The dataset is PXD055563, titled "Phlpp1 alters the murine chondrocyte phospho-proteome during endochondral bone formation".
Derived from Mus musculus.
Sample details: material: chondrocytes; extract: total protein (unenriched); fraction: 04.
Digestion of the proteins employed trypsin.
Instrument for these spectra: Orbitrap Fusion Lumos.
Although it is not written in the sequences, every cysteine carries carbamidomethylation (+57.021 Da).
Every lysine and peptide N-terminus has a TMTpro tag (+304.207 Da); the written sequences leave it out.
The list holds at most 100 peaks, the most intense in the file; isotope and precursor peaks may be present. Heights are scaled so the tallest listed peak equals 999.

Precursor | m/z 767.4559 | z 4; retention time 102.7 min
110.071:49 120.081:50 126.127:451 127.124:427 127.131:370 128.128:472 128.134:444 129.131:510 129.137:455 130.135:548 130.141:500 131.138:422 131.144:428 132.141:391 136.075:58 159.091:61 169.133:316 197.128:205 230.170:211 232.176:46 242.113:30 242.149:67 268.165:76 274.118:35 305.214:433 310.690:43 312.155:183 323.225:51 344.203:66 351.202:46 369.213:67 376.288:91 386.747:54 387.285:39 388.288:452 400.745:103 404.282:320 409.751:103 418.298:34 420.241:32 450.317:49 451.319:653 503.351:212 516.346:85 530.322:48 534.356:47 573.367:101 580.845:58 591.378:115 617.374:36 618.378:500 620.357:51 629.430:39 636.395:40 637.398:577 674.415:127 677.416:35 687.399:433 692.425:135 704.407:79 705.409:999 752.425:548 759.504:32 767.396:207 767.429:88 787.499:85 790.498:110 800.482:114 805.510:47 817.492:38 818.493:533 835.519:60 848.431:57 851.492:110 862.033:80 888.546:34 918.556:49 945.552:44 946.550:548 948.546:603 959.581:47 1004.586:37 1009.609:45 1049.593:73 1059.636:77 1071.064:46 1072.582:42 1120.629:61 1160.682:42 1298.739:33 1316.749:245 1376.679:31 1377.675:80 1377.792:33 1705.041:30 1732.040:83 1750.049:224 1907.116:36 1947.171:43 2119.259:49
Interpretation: VVDSLQLTGTKPVATPVDWK (99%)
Modifications: only the fixed ones
Mass error: -0.1 ppm
Share of listed intensity explained: 82%
Cleavages seen: 17 of 19
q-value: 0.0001
Source protein: Peroxiredoxin-6 (Prdx6, O08709)
Organism: Mus musculus
Order not shown by the fragments: T10-K11, P12-V13
Ion assignments: {"451.319": "y1", "637.398": "y2", "752.425": "y3", "851.492": "y4", "948.546": "y5", "1049.593": "y6", "1120.629": "y7", "1316.749": "y9", "617.374": "y11^3", "1907.116": "y12", "1004.586": "y13^2", "404.282": "b1", "503.351": "b2", "618.378": "b3", "705.409": "b4", "818.493": "b5", "946.550": "b6", "1059.636": "b7", "1160.682": "b8", "1947.171": "b13", "1009.609": "b14^2", "2119.259": "b15", "310.690": "y2-NH3^2", "1298.739": "y9-H2O", "1732.040": "y10-NH3", "945.552": "y12-NH3^2", "687.399": "b4-H2O", "800.482": "b5-H2O", "376.288": "a1", "677.416": "a4", "790.498": "a5", "918.556": "a6", "169.133": "int. PV-CO", "197.128": "int. PV", "242.149": "int. LQ", "268.165": "int. PVA", "312.155": "int. PVD", "369.213": "int. PVAT", "516.346": "int. TK-H2O", "534.356": "int. TK", "573.367": "int. GTK-H2O", "591.378": "int. GTK", "629.430": "int. KPV", "692.425": "int. TGTK", "159.091": "imm W", "305.214": "tag ion", "126.127": "tag reporter", "127.124": "tag reporter", "127.131": "tag reporter", "128.128": "tag reporter", "128.134": "tag reporter", "129.131": "tag reporter", "129.137": "tag reporter", "130.135": "tag reporter", "130.141": "tag reporter", "131.138": "tag reporter", "131.144": "tag reporter", "132.141": "tag reporter"}